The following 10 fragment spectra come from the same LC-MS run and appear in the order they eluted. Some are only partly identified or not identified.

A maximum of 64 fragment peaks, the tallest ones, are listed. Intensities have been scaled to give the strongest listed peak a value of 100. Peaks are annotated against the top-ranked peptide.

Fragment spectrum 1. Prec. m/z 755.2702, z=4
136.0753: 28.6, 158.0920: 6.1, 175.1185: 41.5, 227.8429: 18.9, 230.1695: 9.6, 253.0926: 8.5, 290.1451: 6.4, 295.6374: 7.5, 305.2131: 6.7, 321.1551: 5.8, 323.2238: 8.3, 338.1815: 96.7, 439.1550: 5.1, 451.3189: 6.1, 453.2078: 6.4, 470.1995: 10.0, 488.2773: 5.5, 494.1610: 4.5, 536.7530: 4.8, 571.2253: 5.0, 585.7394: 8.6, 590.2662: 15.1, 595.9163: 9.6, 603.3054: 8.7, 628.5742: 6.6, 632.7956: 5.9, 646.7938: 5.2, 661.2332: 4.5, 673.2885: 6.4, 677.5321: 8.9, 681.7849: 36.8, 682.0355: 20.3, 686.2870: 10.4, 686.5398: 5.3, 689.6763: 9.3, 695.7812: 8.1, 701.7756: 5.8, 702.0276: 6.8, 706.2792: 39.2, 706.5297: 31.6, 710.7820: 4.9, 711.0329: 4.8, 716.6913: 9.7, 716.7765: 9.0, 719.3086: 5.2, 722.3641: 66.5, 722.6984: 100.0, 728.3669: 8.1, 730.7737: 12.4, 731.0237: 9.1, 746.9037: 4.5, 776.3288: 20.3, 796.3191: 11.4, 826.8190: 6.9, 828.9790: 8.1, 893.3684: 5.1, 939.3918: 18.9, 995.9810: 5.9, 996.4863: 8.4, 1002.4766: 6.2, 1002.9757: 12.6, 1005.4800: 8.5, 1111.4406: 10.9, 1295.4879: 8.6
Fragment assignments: [(136.0753, "imm Y"), (158.0920, "y1-NH3"), (175.1185, "y1"), (295.6374, "y4++"), (305.2131, "intact tag"), (321.1551, "y2-NH3"), (338.1815, "y2"), (439.1550, "GEHD internal"), (453.2078, "y3"), (470.1995, "y7++"), (488.2773, "b2-H3PO4"), (585.7394, "b7-H3PO4++"), (590.2662, "y4"), (603.3054, "b3-H3PO4"), (673.2885, "a3"), (695.7812, "b9-H3PO4++"), (716.7765, "y12-H3PO4++"), (719.3086, "y5"), (730.7737, "precursor-H3PO4++++"), (731.0237, "precursor-H3PO4++++ iso1"), (776.3288, "y6"), (826.8190, "y14-H3PO4++"), (939.3918, "y7"), (1111.4406, "y9"), (1295.4879, "y11-H3PO4")]
Rank 1: [TMTpro]-NS[Phospho]DRS[Phospho]EDGYHS[Phospho]DGDYGEHDYR [0.98]
Neutral mass: 3017.052 Da

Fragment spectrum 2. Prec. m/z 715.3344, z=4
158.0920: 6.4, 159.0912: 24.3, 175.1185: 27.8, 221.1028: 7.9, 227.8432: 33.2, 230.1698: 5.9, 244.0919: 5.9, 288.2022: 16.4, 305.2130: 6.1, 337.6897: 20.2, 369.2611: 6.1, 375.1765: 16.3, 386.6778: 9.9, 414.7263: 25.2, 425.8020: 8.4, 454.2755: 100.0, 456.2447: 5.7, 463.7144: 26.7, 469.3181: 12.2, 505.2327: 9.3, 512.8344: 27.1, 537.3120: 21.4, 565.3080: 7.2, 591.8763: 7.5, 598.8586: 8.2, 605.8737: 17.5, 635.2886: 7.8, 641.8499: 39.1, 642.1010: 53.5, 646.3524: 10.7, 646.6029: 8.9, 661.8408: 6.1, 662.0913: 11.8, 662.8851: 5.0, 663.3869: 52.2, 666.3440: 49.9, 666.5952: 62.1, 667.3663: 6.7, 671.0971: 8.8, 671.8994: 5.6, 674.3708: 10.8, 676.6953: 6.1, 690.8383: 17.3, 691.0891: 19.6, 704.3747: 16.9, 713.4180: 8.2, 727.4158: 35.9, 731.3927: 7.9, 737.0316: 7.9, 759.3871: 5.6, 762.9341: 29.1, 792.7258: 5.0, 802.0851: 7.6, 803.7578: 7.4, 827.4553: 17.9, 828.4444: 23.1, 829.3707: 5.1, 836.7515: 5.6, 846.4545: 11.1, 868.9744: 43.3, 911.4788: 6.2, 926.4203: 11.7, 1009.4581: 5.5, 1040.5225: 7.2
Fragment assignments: [(158.0920, "y1-NH3"), (159.0912, "imm W"), (175.1185, "y1"), (244.0919, "DQ internal"), (288.2022, "y2"), (305.2130, "intact tag"), (369.2611, "b1++"), (386.6778, "y6-H3PO4++"), (425.8020, "b2++"), (454.2755, "y4-H3PO4"), (463.7144, "y8-H3PO4++"), (469.3181, "b3++"), (512.8344, "b4++"), (605.8737, "b5++"), (635.2886, "y5-H3PO4"), (663.3869, "b6++"), (690.8383, "precursor-H3PO4++++"), (691.0891, "precursor-H3PO4++++ iso1"), (727.4158, "b7++"), (762.9341, "b8++"), (827.4553, "b9++"), (829.3707, "y7-H3PO4"), (868.9744, "b10-H3PO4++"), (926.4203, "y8-H3PO4")]
Rank 1: [TMTpro]-K[TMTpro]LSSWDQAET[Phospho]PGHT[Phospho]PS[Phospho]LR [0.99]
Neutral mass: 2857.308 Da

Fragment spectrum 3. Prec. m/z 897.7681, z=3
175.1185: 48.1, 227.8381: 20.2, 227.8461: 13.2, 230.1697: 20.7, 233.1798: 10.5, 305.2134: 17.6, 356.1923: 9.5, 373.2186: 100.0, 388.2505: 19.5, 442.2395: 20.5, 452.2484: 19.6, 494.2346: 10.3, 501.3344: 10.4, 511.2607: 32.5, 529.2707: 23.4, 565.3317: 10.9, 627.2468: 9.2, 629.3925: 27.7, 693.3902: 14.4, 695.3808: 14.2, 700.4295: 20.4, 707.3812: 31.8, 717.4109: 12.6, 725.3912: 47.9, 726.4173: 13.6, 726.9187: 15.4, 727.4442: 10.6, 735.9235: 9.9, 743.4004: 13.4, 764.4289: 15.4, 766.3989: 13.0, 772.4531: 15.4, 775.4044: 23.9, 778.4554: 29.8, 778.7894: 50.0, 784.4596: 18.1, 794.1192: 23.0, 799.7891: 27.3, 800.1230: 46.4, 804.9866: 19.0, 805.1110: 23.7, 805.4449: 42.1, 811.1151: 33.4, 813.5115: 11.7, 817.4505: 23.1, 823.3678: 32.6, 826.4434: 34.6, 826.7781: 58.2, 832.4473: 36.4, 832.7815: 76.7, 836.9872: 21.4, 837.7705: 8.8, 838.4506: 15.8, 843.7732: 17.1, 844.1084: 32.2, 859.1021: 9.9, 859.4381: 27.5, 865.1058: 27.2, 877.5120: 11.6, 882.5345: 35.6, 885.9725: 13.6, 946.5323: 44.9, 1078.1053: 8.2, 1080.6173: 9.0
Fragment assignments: [(175.1185, "y1"), (305.2134, "intact tag"), (356.1923, "y3-NH3"), (373.2186, "y3"), (442.2395, "y4-H3PO4"), (452.2484, "b1"), (501.3344, "b2-CH4SO"), (529.2707, "y5-H3PO4"), (565.3317, "b2"), (627.2468, "y5"), (629.3925, "b3-CH4SO"), (693.3902, "b3"), (700.4295, "b4-CH4SO"), (725.3912, "y7-H3PO4"), (764.4289, "b4"), (775.4044, "y11-H3PO4++"), (813.5115, "b5-CH4SO"), (823.3678, "y7"), (865.1058, "precursor-H3PO4+++"), (877.5120, "b5"), (885.9725, "b10-H3PO4++"), (946.5323, "b6-H3PO4")]
Rank 1: [TMTpro]-M[Oxidation]LQALS[Phospho]PK[TMTpro]QS[Phospho]PVSS[Phospho]PTR [0.95]
Neutral mass: 2690.282 Da

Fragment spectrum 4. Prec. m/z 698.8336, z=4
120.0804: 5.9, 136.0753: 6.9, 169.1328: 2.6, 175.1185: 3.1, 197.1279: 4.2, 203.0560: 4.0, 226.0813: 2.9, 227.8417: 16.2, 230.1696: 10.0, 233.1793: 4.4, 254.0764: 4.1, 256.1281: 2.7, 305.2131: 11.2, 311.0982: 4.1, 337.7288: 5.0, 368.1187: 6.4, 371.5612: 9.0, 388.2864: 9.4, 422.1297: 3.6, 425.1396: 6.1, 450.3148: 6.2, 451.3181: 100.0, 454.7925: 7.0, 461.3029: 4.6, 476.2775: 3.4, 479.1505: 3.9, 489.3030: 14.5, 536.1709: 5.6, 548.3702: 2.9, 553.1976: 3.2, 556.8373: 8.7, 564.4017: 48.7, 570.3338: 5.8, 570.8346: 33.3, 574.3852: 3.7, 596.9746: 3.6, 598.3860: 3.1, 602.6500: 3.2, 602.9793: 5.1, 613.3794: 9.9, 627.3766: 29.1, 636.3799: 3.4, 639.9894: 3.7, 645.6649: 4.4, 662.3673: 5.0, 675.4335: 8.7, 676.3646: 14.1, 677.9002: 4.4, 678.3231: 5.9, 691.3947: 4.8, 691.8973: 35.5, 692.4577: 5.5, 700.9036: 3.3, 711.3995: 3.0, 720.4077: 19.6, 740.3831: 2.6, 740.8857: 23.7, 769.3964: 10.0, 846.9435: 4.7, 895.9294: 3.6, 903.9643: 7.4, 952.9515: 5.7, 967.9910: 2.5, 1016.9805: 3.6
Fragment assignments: [(136.0753, "imm Y"), (305.2131, "intact tag"), (451.3181, "y1"), (454.7925, "b3++"), (476.2775, "b2"), (489.3030, "b4-H3PO4++"), (564.4017, "y2"), (570.8346, "b5-H3PO4++"), (627.3766, "b6-H3PO4++"), (675.4335, "y3-NH3"), (676.3646, "b6++"), (691.8973, "b7-H3PO4++"), (692.4577, "y3"), (720.4077, "b8-H3PO4++"), (740.8857, "b7++"), (769.3964, "b8++")]
Rank 1: [TMTpro]-GNK[TMTpro]S[Phospho]YLEGS[Phospho]S[Phospho]DNQLK[TMTpro] [0.99]
Neutral mass: 2791.305 Da

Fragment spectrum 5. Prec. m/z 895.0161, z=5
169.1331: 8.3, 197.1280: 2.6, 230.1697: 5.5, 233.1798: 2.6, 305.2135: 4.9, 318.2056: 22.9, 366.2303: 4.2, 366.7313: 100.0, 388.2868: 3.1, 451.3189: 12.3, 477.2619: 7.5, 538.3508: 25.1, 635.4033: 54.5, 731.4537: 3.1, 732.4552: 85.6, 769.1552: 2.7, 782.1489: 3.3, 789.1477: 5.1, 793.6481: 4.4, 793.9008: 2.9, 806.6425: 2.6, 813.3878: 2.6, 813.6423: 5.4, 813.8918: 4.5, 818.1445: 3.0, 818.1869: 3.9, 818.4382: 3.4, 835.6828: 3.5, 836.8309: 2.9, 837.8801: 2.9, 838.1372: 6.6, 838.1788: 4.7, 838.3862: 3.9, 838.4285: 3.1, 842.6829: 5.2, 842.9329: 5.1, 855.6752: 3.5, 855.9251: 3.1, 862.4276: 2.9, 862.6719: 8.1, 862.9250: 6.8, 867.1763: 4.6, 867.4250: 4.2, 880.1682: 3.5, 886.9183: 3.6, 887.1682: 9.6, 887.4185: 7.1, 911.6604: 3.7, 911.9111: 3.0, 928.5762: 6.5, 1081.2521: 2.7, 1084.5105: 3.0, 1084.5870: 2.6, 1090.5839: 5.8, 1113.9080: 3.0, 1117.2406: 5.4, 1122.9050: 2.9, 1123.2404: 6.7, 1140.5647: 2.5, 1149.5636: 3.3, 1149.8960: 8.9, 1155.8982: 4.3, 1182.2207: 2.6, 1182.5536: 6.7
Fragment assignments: -
Rank 1: no reliable match
Neutral mass: 4470.044 Da

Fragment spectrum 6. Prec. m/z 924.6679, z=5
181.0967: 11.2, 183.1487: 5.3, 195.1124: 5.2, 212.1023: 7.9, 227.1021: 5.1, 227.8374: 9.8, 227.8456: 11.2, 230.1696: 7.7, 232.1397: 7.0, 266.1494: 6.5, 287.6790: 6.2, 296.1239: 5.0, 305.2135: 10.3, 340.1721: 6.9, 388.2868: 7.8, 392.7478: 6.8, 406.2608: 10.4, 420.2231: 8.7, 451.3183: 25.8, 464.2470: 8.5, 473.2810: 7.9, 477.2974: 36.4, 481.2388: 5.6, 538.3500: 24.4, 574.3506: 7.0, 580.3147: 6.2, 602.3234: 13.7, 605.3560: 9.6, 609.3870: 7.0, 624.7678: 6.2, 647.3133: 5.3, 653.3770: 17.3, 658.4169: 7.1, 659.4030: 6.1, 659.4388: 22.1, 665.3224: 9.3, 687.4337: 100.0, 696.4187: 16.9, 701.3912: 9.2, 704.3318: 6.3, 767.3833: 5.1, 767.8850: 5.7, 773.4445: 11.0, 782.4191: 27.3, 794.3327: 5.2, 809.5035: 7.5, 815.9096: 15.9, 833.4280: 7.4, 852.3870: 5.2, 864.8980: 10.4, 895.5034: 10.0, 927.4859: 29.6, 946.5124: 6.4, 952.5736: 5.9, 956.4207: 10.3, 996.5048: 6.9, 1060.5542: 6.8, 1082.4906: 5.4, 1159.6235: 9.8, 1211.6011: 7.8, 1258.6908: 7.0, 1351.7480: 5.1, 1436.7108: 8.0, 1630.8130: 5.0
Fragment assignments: [(195.1124, "PP internal"), (227.1021, "PE internal"), (232.1397, "y2"), (266.1494, "PPA internal"), (305.2135, "intact tag"), (406.2608, "b1"), (420.2231, "PPPQ internal"), (464.2470, "y8++"), (473.2810, "y4"), (477.2974, "b2"), (481.2388, "PPASQ internal"), (574.3506, "b3"), (602.3234, "y5"), (658.4169, "GK[TMTpro]PA internal"), (659.4388, "a4"), (687.4337, "b4"), (701.3912, "y6"), (767.3833, "y14-H3PO4++"), (767.8850, "y14-H3PO4++ iso1"), (815.9096, "y15-H3PO4++"), (864.8980, "y15++"), (927.4859, "y8"), (952.5736, "b7"), (996.5048, "y9-H3PO4"), (1211.6011, "y11-H3PO4"), (1351.7480, "b11-H3PO4"), (1436.7108, "y13-H3PO4"), (1630.8130, "y15-H3PO4")]
Rank 1: [TMTpro]-TAPLPPASQTT[Phospho]PLQM[Oxidation]ALNGK[TMTpro]PAPPPQSQS[Phospho]PEVEQLGR selected as M+1 [0.45]; else [TMTpro]-TAPLPPAS[Phospho]QTTPLQM[Oxidation]ALNGK[TMTpro]PAPPPQSQS[Phospho]PEVEQLGR selected as M+1 [0.25]; else [TMTpro]-TAPLPPASQT[Phospho]TPLQM[Oxidation]ALNGK[TMTpro]PAPPPQSQS[Phospho]PEVEQLGR selected as M+1 [0.10]
Neutral mass: 4618.303 Da (M+1 peak)

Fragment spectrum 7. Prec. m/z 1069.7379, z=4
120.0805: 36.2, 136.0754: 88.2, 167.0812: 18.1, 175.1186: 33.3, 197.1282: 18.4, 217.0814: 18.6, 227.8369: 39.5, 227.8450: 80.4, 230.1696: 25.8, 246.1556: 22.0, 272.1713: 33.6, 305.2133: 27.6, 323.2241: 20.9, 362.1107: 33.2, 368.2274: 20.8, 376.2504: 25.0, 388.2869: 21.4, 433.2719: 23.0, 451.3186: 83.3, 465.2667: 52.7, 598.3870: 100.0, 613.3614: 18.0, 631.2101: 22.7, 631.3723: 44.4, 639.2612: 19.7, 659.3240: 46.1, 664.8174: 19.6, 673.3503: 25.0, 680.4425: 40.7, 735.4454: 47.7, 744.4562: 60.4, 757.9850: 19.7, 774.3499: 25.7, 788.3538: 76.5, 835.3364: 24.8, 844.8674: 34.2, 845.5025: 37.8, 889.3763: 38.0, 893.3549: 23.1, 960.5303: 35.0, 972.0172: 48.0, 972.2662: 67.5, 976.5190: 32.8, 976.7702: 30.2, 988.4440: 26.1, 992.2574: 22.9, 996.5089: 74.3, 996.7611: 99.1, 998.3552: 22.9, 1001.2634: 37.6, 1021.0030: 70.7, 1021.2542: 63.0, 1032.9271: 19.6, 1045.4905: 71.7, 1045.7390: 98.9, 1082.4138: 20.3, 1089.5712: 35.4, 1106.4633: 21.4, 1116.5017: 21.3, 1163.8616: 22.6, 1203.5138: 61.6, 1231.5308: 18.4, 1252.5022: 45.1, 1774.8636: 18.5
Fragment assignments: [(120.0805, "imm F"), (136.0754, "imm Y"), (305.2133, "intact tag"), (451.3186, "y1"), (598.3870, "y2"), (972.0172, "b11++"), (988.4440, "y14++")]
Rank 1: [TMTpro]-MQES[Phospho]PK[TMTpro]LPQQSY[Phospho]N[Deamidated]FDPDTC[Carbamidomethyl]DESVDPFK[TMTpro] [0.15]; else [TMTpro]-SLSGSQTSSAWSNLSGFSSSASWEEVNY[Phospho]HVDDRSAR [0.05]; else [TMTpro]-MQES[Phospho]PK[TMTpro]LPQQS[Phospho]YNFDPDTC[Carbamidomethyl]DESVDPFK[TMTpro] selected as M+1 [0.05]
Neutral mass: 4274.922 Da

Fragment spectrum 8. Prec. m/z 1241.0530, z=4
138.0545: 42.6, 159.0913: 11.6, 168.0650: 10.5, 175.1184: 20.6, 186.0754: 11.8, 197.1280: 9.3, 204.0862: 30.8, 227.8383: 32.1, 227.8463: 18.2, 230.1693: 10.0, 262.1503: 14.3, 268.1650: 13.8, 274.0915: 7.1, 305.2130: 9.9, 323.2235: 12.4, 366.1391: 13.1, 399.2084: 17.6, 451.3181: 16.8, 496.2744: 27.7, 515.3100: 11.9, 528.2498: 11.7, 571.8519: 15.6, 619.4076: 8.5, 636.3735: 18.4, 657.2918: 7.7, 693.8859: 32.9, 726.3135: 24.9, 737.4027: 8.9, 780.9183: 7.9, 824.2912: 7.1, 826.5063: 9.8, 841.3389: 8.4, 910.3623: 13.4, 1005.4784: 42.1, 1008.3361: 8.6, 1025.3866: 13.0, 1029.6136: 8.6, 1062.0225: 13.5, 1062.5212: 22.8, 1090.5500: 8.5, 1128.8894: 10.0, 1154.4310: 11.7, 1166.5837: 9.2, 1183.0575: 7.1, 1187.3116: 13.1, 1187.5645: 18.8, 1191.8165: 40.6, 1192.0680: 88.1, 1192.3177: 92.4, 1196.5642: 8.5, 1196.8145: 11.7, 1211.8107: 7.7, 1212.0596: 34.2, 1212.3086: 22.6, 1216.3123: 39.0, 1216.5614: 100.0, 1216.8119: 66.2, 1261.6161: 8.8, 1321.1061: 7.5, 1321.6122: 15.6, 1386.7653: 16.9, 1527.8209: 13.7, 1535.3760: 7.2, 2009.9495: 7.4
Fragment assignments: [(159.0913, "imm W"), (175.1184, "y1"), (262.1503, "y2"), (305.2130, "intact tag"), (399.2084, "y3"), (515.3100, "b6++"), (528.2498, "y4"), (571.8519, "b7++"), (636.3735, "b8++"), (657.2918, "y5"), (693.8859, "b9++"), (726.3135, "y6-H3PO4"), (737.4027, "b10++"), (780.9183, "b11++"), (824.2912, "y6"), (826.5063, "b5-NH3"), (841.3389, "y7-H3PO4"), (1005.4784, "b15++"), (1008.3361, "y8-H3PO4"), (1029.6136, "b6"), (1062.0225, "b16++"), (1062.5212, "b16++ iso1"), (1191.8165, "y28+++"), (1386.7653, "b9"), (2009.9495, "b15")]
Rank 1: [TMTpro]-RPTLAWLEDSSSC[Carbamidomethyl]SDIPK[TMTpro]LEGDSDDLLEDS[Phospho]DS[Phospho]EEHSR selected as M+2 [0.80]; else [TMTpro]-RPTLAWLEDSSSC[Carbamidomethyl]SDIPK[TMTpro]LEGDS[Phospho]DDLLEDSDS[Phospho]EEHSR selected as M+2 [0.05]
Neutral mass: 4960.183 Da (M+2 peak)

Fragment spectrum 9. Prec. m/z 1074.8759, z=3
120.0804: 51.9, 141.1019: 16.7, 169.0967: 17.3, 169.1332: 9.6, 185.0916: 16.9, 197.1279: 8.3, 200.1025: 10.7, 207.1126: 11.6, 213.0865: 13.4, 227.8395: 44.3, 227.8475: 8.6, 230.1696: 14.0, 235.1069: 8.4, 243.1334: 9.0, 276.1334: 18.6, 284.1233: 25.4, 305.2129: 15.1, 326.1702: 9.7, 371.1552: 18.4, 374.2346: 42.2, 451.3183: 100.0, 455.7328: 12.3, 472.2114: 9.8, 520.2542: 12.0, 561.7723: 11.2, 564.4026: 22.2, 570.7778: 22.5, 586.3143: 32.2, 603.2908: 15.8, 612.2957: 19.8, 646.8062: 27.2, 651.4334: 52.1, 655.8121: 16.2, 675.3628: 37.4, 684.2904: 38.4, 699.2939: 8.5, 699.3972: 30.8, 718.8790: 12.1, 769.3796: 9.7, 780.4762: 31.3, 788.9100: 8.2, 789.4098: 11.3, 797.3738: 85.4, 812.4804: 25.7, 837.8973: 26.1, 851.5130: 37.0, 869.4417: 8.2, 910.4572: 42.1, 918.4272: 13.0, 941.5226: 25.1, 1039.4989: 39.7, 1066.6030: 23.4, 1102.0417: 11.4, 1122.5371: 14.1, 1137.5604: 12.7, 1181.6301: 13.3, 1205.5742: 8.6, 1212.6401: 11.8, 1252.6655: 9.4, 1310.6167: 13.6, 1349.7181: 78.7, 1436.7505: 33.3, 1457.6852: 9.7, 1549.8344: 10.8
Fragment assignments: [(120.0804, "imm F"), (141.1019, "PA-CO internal"), (169.0967, "PA internal"), (185.0916, "SP internal"), (200.1025, "QA internal"), (207.1126, "SF-CO internal"), (213.0865, "PD internal"), (235.1069, "SF internal"), (243.1334, "LE internal"), (276.1334, "FQ internal"), (305.2129, "intact tag"), (326.1702, "PDI internal"), (451.3183, "y1"), (472.2114, "b1"), (564.4026, "y2"), (586.3143, "b3-H3PO4"), (651.4334, "y3"), (684.2904, "b3"), (699.3972, "b4-H3PO4"), (769.3796, "a4"), (780.4762, "y4"), (797.3738, "b4"), (812.4804, "b5-H3PO4"), (851.5130, "y5"), (910.4572, "b5"), (941.5226, "b6-H3PO4"), (1039.4989, "b6"), (1066.6030, "y7"), (1122.5371, "b7-H2O"), (1310.6167, "b9-H2O"), (1457.6852, "b10-H2O")]
Rank 1: [TMTpro]-S[Phospho]PDILETTSFQALSPANSQAESIK[TMTpro] [0.90]
Neutral mass: 3221.606 Da

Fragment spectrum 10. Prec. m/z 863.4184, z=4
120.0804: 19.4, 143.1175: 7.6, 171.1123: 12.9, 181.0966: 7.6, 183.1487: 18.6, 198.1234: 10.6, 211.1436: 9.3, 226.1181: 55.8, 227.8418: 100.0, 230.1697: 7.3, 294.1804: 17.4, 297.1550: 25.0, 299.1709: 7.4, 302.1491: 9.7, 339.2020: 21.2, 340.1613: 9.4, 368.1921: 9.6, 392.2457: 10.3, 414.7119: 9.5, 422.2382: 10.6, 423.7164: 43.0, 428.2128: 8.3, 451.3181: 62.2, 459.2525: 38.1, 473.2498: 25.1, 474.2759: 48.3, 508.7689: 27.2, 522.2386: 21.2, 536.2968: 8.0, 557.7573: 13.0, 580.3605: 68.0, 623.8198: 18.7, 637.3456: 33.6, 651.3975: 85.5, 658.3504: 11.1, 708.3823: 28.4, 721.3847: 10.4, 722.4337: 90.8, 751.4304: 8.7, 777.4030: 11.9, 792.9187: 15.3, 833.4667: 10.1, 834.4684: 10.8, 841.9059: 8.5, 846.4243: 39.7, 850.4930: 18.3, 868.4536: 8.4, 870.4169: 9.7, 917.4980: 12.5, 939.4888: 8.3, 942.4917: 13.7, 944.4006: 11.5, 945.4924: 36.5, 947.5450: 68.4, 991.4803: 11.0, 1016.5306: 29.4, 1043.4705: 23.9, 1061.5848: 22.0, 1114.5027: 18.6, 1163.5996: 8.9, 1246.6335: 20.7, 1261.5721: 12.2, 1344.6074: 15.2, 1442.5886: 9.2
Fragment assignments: [(120.0804, "imm F"), (143.1175, "VA-CO internal"), (171.1123, "VA internal"), (183.1487, "PL-CO internal"), (198.1234, "PQ-CO internal"), (211.1436, "PL internal"), (226.1181, "PQ internal"), (297.1550, "PQA internal"), (299.1709, "LQG internal"), (339.2020, "PLQ internal"), (340.1613, "NPQ internal"), (368.1921, "PQAA internal"), (392.2457, "b1"), (428.2128, "QGLE internal"), (451.3181, "y1"), (474.2759, "y6++"), (536.2968, "b3"), (580.3605, "y2"), (637.3456, "b4"), (651.3975, "y3"), (708.3823, "b5"), (722.4337, "y4"), (777.4030, "b6-H3PO4"), (833.4667, "y5-NH3"), (834.4684, "y5-NH3 iso1"), (850.4930, "y5"), (944.4006, "b7-H3PO4"), (947.5450, "y6"), (1043.4705, "b8-H3PO4"), (1061.5848, "y7"), (1114.5027, "b9-H3PO4"), (1261.5721, "b10-H3PO4"), (1442.5886, "b11-H3PO4")]
Rank 1: [TMTpro]-SSGTAS[Phospho]S[Phospho]VAFT[Phospho]PLQGLEIVNPQAAEK[TMTpro] [0.98]
Neutral mass: 3449.644 Da

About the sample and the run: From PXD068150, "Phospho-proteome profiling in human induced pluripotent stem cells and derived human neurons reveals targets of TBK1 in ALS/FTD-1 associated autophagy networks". The biological source of the sample is Homo sapiens. Conditions of this sample: method: TMTpro 18-plex, Orbitrap HCD MS2. Protease for the digest: trypsin. The fragments were produced by HCD.